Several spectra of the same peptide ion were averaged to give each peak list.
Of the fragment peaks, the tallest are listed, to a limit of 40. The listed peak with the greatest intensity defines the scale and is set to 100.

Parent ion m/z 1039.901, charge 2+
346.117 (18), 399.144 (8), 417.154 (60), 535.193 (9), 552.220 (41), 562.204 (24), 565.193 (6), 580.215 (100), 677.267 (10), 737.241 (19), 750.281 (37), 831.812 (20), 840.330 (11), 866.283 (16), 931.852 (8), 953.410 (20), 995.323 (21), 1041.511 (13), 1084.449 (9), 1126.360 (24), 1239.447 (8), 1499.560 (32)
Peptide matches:
- SEEAYPYLMEEGDC(cam)DDR | very strong, 99%
Formula: C85H123N21O36S2; Share of listed intensity explained: 96%; Stretches of unproven order: S1-E2, G12-D13, C14-R17
Fragment matches: 565.193 -> y(4); 737.241 -> y(6); 866.283 -> y(7); 995.323 -> y(8); 1126.360 -> y(9); 1239.447 -> y(10); 1499.560 -> y(12); 750.281 -> y(12)++; 831.812 -> y(13)++; 931.852 -> y(15)++; 346.117 -> b(3); 417.154 -> b(4); 580.215 -> b(5); 677.267 -> b(6); 840.330 -> b(7); 953.410 -> b(8); 1084.449 -> b(9); 399.144 -> b(4)-H2O; 562.204 -> b(5)-H2O; 552.220 -> a(5)

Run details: Source species: Zea mays. Fragmentation type: CID.